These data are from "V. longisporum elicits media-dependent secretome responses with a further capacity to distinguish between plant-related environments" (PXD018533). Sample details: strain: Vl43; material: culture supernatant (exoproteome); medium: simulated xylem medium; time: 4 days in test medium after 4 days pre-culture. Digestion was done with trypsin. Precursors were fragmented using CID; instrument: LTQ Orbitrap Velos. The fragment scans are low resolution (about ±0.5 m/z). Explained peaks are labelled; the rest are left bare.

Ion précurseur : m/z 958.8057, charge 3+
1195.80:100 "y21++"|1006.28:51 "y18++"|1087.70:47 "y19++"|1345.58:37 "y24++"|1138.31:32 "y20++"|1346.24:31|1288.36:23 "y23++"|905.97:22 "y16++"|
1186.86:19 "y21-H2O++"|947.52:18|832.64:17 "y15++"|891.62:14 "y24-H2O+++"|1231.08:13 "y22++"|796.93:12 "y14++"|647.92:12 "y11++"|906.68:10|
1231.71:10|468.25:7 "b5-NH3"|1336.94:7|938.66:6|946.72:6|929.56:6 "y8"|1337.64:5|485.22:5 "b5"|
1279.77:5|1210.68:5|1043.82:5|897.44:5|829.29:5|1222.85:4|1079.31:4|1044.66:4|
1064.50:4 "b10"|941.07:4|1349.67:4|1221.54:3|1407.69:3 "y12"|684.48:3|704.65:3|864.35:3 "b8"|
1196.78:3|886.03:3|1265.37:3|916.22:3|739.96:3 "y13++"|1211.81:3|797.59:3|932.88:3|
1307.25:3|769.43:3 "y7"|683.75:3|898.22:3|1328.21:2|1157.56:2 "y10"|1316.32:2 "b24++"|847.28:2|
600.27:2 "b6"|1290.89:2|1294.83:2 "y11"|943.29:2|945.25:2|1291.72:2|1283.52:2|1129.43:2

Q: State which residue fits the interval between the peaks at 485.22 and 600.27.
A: That is a gap of 115.05, so it matches aspartate (D) (residue mass 115.03).

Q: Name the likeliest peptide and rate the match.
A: ALDNADTYSLFANAIHLDC[+57.0215]PVESLPK
Assignment confidence: 0.99
Next best: n/a

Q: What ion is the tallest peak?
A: The ion y21++ accounts for m/z 1195.80: the last 21 residues (DTYSLFANAIHLDCPVESLPK), charge 2+.

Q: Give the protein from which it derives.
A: Neutral protease 2 (BN1723_008988, A0A0G4KKM3), residues 402 to 427; it is shared, with other genes numbering 2.